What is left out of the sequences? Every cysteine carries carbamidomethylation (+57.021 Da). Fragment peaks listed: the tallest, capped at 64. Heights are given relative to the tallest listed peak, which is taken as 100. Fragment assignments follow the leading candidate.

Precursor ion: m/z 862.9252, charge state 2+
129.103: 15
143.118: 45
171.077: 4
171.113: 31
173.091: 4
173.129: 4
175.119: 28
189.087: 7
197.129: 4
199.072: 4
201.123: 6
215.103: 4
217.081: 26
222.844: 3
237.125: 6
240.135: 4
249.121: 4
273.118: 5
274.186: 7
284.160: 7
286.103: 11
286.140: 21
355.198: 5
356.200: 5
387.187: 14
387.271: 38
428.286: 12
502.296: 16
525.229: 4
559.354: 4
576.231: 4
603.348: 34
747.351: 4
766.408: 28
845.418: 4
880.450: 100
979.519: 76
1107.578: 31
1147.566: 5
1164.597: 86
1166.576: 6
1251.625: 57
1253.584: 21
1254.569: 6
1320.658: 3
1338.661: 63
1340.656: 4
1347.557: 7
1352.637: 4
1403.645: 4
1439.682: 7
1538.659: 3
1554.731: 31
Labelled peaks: 880.450 is y(7), 1164.597 is y(10), 979.519 is y(8), 1338.661 is y(12), 1251.625 is y(11), 143.118 is a(2), 387.271 is y(3), 603.348 is y(5), 171.113 is b(2), 1107.578 is y(9), 1554.731 is y(14), 175.119 is y(1), 766.408 is y(6), 217.081 is int. DT, 286.140 is b(3), 502.296 is y(4), 387.187 is b(4), 189.087 is int. TS, 274.186 is y(2), 1147.566 is y(10)-NH3, 273.118 is int. SGQ, 171.077 is int. TS-H2O, 199.072 is int. DT-H2O, 215.103 is int. VD, 1320.658 is y(12)-H2O
Assignment: AVDTSSGQVNYTDLVR, very strong, 99%
Error: -1.1 ppm | Matched intensity: 82% | Bonds covered: 14 of 15 | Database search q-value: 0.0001 | Source protein: Calmodulin (BJF96_g8368, A0A2J8DTS5) | Order not fixed by the main ion series: A1-V2

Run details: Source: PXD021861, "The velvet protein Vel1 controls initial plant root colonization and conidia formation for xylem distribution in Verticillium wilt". The biological material was derived from Verticillium dahliae JR2. Sample details: strain: JR2; material: mycelium; medium: potato dextrose medium; time: 72 h growth; extract: GFP-Trap affinity pull-down. For digestion, trypsin was used. Acquired on Q Exactive HF. The peak lists were processed by MaxQuant, which moves fragments of known charge to their 1+ m/z.